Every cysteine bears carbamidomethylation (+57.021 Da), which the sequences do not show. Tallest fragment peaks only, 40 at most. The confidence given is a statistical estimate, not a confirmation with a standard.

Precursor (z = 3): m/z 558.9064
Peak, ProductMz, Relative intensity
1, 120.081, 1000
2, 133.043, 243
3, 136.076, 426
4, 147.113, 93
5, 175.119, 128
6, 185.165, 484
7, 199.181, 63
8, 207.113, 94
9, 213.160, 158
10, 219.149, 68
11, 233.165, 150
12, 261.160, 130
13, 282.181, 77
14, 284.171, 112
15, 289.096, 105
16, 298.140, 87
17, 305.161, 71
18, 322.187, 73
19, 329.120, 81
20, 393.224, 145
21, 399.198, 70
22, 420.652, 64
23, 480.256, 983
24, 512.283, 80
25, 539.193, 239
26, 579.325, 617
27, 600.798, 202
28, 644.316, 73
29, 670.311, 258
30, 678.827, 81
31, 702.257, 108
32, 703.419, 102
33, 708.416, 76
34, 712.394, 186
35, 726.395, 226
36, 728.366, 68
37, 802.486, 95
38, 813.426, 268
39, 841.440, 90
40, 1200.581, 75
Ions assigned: Imm-F 120.08; Imm-C(cam) 133.04; Imm-Y 136.08; y1 175.12; internal-CQ 289.10; y2-NH3 305.16; y2 322.19; y3 393.22; y4 480.26; b4 539.19; y5 579.33; b5 702.26; y6 726.40; y7 813.43
Sequence: YSCQYCSFVSAFR
ID confidence: 99%
Mods: only the fixed ones; Elemental formula: C74H103N19O22S2; Calculated mass: 1673.6966 Da; Taxon: Homo sapiens

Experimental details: The analysed material came from Homo sapiens. The protease used was trypsin. Fragmentation | HCD.